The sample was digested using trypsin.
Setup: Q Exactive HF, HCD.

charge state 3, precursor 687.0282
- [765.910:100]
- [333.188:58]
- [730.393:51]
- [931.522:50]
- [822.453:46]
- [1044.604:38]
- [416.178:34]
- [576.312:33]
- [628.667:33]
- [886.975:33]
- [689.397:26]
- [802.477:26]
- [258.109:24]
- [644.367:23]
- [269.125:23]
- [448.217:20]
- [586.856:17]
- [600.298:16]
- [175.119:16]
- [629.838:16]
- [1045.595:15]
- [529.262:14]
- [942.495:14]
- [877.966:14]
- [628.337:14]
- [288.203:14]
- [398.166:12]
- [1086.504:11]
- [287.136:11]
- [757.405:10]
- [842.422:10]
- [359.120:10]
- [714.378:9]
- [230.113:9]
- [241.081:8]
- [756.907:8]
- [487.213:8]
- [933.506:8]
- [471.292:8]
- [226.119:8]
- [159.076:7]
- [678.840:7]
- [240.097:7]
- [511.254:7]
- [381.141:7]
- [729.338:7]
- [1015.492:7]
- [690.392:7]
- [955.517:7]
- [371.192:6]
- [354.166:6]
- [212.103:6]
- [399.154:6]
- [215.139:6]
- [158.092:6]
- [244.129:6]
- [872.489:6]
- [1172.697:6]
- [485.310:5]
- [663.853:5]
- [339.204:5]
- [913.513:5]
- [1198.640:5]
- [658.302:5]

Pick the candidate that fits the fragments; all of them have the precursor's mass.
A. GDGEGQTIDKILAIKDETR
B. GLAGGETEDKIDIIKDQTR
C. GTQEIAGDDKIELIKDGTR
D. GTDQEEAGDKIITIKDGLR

The peptide is GTQEIAGDDKIELIKDGTR (C). A count of matched b and y ions gives 2 for A, 1 for B, 20 for C and 4 for D.

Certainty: firm, 99%
Assignments: 765.910 is y14²⁺, 333.188 is y3, 730.393 is y13²⁺, 931.522 is y8, 822.453 is y15²⁺, 1044.604 is y9, 416.178 is b4, 576.312 is y5, 886.975 is y16²⁺, 689.397 is y6, 802.477 is y7, 258.109 is QE internal, 644.367 is y11²⁺, 269.125 is b3-H2O, 448.217 is y4, 586.856 is y10²⁺, 600.298 is b6, 175.119 is y1, 529.262 is b5, 942.495 is y17-NH3²⁺, 877.966 is y16-H2O²⁺, 398.166 is b4-H2O, 287.136 is b3, 757.405 is y14-NH3²⁺, 359.120 is AGDD internal, 230.113 is TQ internal, 756.907 is y14-H2O²⁺, 159.076 is b2, 240.097 is QE-H2O internal, 511.254 is b5-H2O, 371.192 is QEI internal, 212.103 is TQ-H2O internal, 399.154 is b4-NH3, 158.092 is y1-NH3, 244.129 is DK internal, 1172.697 is y10, 913.513 is y8-H2O